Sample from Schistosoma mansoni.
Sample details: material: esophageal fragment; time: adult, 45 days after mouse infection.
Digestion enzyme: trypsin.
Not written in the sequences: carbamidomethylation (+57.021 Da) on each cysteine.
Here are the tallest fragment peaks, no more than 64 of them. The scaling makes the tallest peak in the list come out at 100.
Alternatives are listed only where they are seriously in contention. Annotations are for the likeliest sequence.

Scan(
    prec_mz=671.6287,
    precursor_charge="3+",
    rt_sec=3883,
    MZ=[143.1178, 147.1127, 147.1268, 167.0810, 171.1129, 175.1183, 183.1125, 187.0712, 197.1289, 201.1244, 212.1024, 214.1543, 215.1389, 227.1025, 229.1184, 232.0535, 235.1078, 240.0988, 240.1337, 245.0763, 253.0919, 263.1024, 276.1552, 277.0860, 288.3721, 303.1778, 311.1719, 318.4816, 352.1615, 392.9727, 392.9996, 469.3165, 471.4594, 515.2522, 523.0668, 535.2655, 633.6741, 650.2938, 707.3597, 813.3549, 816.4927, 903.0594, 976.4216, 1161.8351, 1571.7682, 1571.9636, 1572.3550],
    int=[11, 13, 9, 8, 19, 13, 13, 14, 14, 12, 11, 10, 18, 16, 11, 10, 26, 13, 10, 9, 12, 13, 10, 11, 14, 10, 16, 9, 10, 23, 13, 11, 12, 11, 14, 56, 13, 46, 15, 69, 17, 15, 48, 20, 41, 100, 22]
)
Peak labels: y6 = 813.3549, y4 = 535.2655, y7 = 976.4216, y5 = 650.2938, y1 = 175.1183, b5 = 515.2522, a2 = 214.1543, y2 = 303.1778
Assignment: QIGESFVM(ox)EYYDTMQR
Confidence: 90%
Cleavages seen: 7 of 15
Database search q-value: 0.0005
Source protein: Nuclear transport factor 2 (Q15ES0)
Residues: 13-28
Species: Schistosoma mansoni